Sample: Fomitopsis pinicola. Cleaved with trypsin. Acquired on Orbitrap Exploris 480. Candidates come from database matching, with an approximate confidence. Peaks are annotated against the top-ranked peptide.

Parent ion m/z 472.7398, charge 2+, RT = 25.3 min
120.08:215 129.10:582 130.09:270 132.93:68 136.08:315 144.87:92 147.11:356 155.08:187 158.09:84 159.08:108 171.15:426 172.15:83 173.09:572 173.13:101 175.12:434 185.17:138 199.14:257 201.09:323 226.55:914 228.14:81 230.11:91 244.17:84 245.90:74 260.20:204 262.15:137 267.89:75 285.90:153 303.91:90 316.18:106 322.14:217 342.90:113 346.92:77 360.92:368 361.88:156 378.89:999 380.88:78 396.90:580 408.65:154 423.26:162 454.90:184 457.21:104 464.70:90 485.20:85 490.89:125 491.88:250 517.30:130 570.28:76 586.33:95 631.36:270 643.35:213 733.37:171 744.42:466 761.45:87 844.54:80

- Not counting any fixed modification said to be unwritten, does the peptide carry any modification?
  Modifications to report: none.

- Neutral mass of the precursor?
  A neutral mass of 943.465 Da follows from (m/z − 1.00728) × 2.

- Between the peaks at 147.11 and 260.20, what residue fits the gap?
  A difference of 113.09 is observed; it matches leucine or isoleucine (L/I), residue mass 113.08.

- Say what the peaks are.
  147.11 [y1] | 260.20 [y2] | 423.26 [y3] | 586.33 [y4] | 643.35 [y5] | 201.09 [b2] | 129.10 [y1-18] | 130.09 [y1-17] | 173.09 [a2] | 322.14 [int TGY] | 136.08 [Imm-Y]

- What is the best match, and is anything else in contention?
  AETGYYIK (confidence 0.99)

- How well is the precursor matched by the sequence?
  Compared with the calculated m/z (472.7398), the error amounts to -0.1 ppm.

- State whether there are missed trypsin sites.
  No missed cleavages.